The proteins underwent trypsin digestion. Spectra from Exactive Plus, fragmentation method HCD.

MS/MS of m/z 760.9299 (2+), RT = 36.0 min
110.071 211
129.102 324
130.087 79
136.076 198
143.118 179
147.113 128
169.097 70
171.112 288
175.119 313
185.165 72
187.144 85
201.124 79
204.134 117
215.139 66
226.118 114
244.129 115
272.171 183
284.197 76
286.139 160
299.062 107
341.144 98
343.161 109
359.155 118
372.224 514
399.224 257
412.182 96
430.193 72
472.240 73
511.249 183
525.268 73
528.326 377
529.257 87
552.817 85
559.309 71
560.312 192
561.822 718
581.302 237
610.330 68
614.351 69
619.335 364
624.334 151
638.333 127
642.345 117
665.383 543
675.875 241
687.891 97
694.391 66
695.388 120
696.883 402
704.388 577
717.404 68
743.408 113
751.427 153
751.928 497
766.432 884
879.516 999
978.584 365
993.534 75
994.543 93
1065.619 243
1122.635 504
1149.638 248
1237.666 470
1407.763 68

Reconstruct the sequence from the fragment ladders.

The neutral mass of the precursor (m/z 760.9299, 2+) is 1519.845 Da.

The y series is read from the C-terminus and starts from water plus a proton (19.018):
y1 147.113: +128.095 = K
y2 204.134: +57.021 = G
y4 372.224: +168.090 = a gap consistent with A + P
y5 528.326: +156.102 = R
y6 665.383: +137.057 = H
y7 766.432: +101.049 = T
y8 879.516: +113.084 = L/I
y9 978.584: +99.068 = V
y10 1065.619: +87.035 = S
y11 1122.635: +57.016 = G
y12 1237.666: +115.031 = D
y14 1407.763: +170.097 = a gap consistent with A + V, or G + L/I
The whole peptide (MH+) lies 113.09 above the last y ion, matching L/I

Reading from the N-terminal end, the b series starts at a proton (1.007):
b2 171.112: +170.105 = a gap consistent with A + V, or G + L/I
b3 284.197: +113.085 = L/I
b4 399.224: +115.027 = D
b(n) 642.345: +243.121 = a gap consistent with D + K, or R + S
b(n) 993.534: +351.189 = a gap (residues unknown)
b(n) 1149.638: +156.104 = R

Joining the ladders at b 171.112 and y 1407.763: 57.02 = G

From these steps alone: LGLDGSVLTHR<gap 168.090>GK. L stands for leucine or isoleucine, which have the same mass.

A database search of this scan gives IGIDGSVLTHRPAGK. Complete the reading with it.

Gap 168.090 -> PA (168.090)
Whole peptide: calculated 1519.847 Da, measured 1519.845.

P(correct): 0.99
Interpreted peaks: imm. H at 110.071; y(1)-H2O at 129.102; y(1)-NH3 at 130.087; a(2) at 143.118; y(1) at 147.113; int PA at 169.097; b(2) at 171.112; int LT-CO at 187.144; y(2) at 204.134; int LT at 215.139; int PAG at 226.118; int GSV at 244.129; b(3) at 284.197; int GID at 286.139; int GIDG at 343.161; int DGSV at 359.155; y(4) at 372.224; b(4) at 399.224; b(6)-H2O at 525.268; y(5) at 528.326; y(11)-H2O++ at 552.817; y(11)++ at 561.822; y(12)-H2O++ at 610.330; a(7) at 614.351; y(12)++ at 619.335; b(7)-H2O at 624.334; b(7) at 642.345; y(6) at 665.383; y(13)++ at 675.875; y(14)-H2O++ at 695.388; y(14)++ at 704.388; precursor-H2O++ at 751.928; y(7) at 766.432; y(8) at 879.516; y(9) at 978.584; b(10) at 993.534; b(10) isotope at 994.543; y(10) at 1065.619; y(11) at 1122.635; b(11) at 1149.638; y(12) at 1237.666; y(14) at 1407.763